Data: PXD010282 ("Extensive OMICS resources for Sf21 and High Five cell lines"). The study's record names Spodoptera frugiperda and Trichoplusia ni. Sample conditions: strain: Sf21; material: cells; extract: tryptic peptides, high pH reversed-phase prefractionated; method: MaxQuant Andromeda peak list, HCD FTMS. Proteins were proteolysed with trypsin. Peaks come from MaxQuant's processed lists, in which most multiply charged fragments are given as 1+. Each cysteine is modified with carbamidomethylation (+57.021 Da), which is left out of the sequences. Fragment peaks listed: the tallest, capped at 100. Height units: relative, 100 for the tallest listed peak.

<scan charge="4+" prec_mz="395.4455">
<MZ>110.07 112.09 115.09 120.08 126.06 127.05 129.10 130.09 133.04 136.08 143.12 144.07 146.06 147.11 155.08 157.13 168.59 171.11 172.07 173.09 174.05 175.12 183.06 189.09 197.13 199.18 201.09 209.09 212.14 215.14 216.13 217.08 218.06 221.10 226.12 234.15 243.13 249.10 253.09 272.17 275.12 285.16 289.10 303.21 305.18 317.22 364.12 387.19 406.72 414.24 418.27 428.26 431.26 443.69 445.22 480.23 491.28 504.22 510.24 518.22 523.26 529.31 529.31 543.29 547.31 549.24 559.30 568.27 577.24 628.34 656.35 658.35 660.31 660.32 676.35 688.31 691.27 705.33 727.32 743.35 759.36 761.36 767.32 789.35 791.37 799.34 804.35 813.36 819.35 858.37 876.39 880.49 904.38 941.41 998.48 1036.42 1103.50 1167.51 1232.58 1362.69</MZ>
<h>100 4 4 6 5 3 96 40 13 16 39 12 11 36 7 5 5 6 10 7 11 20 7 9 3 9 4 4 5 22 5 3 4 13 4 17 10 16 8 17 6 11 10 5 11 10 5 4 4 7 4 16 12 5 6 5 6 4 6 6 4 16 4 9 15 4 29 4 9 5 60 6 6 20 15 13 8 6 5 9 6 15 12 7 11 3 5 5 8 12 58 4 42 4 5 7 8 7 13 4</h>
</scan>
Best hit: DTHRPCHMLNGLK - 0.99
Modified residues: only the fixed ones | Calculated mass: 1577.7555 Da | Precursor error: -1.6 ppm | Protein match: U5 small nuclear ribonucleoprotein 200 kDa helicase (LOC118278145, A0A9R0E0K4) | Location: 1988-2000 | Taxon: Spodoptera frugiperda | Precursor neutral mass: 1577.753 Da | Order not shown by the fragments: D1-T2, H3-R4, P5-C6, G11-L12
Interpreted peaks:
- y1, 147.11
- y3, 317.22
- y4, 431.26
- y4²⁺, 216.13
- y7²⁺, 406.72
- y11, 1362.69
- b2, 217.08
- b4, 510.24
- b6, 767.32
- b7, 904.38
- b8²⁺, 518.22
- y1-H2O, 129.10
- y1-NH3, 130.09
- y4-NH3, 414.24
- b7-H2O²⁺, 443.69
- a2, 189.09
- a7, 876.39
- LNG internal, 285.16
- imm(H), 110.07
- imm(R-NH3), 112.09
- imm(C(cam)), 133.04